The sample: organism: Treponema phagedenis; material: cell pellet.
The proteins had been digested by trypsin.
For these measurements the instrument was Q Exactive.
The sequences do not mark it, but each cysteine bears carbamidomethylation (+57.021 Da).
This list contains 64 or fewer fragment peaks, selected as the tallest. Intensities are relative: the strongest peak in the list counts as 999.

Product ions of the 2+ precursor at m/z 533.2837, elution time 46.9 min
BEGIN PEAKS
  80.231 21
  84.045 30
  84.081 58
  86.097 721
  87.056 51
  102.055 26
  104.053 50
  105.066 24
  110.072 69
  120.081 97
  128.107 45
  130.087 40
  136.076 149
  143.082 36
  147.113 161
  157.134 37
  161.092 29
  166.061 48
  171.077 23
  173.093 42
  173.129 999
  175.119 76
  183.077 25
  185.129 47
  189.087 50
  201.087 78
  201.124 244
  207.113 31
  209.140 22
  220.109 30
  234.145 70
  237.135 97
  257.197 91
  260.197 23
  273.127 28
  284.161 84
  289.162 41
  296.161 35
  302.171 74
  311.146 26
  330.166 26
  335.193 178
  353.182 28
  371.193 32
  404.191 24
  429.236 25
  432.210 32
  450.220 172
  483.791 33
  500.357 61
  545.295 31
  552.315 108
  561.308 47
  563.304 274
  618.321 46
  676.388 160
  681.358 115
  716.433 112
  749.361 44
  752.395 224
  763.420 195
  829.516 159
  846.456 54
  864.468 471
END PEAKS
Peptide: EAIAEYLTR [secure]
PTMs: none; Formula: C47H76N12O16; Mass error: +2.5 ppm; Bond coverage: 5 of 8; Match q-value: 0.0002
Fragment ions:
BEGIN PEAKS
  80.231 21 <?>
  84.045 30 <Imm-E-H2O>
  84.081 58 <?>
  86.097 721 <Imm-L/I>
  87.056 51 <?>
  102.055 26 <a1>
  104.053 50 <?>
  105.066 24 <?>
  110.072 69 <?>
  120.081 97 <?>
  128.107 45 <?>
  130.087 40 <?>
  136.076 149 <Imm-Y>
  143.082 36 <?>
  147.113 161 <?>
  157.134 37 <?>
  161.092 29 <?>
  166.061 48 <?>
  171.077 23 <?>
  173.093 42 <a2>
  173.129 999 <?>
  175.119 76 <y1>
  183.077 25 <b2-H2O>
  185.129 47 <?>
  189.087 50 <?>
  201.087 78 <b2>
  201.124 244 <?>
  207.113 31 <?>
  209.140 22 <?>
  220.109 30 <?>
  234.145 70 <?>
  237.135 97 <?>
  257.197 91 <?>
  260.197 23 <?>
  273.127 28 <?>
  284.161 84 <?>
  289.162 41 <?>
  296.161 35 <b3-H2O>
  302.171 74 <?>
  311.146 26 <?>
  330.166 26 <?>
  335.193 178 <?>
  353.182 28 <?>
  371.193 32 <?>
  404.191 24 <?>
  429.236 25 <?>
  432.210 32 <?>
  450.220 172 <?>
  483.791 33 <?>
  500.357 61 <?>
  545.295 31 <?>
  552.315 108 <y4>
  561.308 47 <?>
  563.304 274 <?>
  618.321 46 <?>
  676.388 160 <?>
  681.358 115 <y5>
  716.433 112 <?>
  749.361 44 <?>
  752.395 224 <y6>
  763.420 195 <?>
  829.516 159 <?>
  846.456 54 <?>
  864.468 471 <?>
END PEAKS